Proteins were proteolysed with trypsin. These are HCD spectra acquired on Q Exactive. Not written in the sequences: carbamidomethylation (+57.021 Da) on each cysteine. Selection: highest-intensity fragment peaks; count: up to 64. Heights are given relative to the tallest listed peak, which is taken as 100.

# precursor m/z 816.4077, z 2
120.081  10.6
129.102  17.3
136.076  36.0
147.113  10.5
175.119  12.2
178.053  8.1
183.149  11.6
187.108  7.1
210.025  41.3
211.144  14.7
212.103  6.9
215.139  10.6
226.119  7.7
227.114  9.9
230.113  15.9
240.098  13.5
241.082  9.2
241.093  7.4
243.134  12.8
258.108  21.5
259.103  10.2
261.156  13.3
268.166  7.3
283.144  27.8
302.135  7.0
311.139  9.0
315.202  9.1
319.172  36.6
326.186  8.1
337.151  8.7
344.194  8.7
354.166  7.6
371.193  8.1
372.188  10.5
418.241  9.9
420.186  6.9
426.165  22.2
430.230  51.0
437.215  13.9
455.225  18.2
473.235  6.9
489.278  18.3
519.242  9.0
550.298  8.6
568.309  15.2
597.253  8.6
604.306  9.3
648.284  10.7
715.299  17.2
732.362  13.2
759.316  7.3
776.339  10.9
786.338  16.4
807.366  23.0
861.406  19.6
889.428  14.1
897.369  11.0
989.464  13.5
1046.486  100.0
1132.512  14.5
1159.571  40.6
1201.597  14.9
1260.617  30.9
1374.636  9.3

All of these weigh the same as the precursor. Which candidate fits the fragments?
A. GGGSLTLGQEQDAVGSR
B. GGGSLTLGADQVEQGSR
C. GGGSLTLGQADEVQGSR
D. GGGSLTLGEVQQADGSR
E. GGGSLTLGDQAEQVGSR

Option A. b and y ions with a match: 14 for A, 9 for B, 10 for C, 9 for D and 10 for E.

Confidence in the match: probable, 90%
Fragment annotation:
| m/z | ion |
|---|---|
| 175.119 | y1 |
| 319.172 | y3 |
| 418.241 | y4 |
| 489.278 | y5 |
| 604.306 | y6 |
| 732.362 | y7 |
| 861.406 | y8 |
| 989.464 | y9 |
| 1046.486 | y10 |
| 1159.571 | y11 |
| 1260.617 | y12 |
| 259.103 | b4 |
| 372.188 | b5 |
| 473.235 | b6 |
| 241.093 | b4-H2O |
| 455.225 | b6-H2O |
| 568.309 | b7-H2O |
| 344.194 | a5 |
Likely co-fragmented peptide: QELEDQLQEEENK [z=2] - y1 147.113, b2 258.108, y2 261.156, b3 371.193, y4 519.242, y5 648.284, y6 776.339, y7 889.428, y9 1132.512, y11 1374.636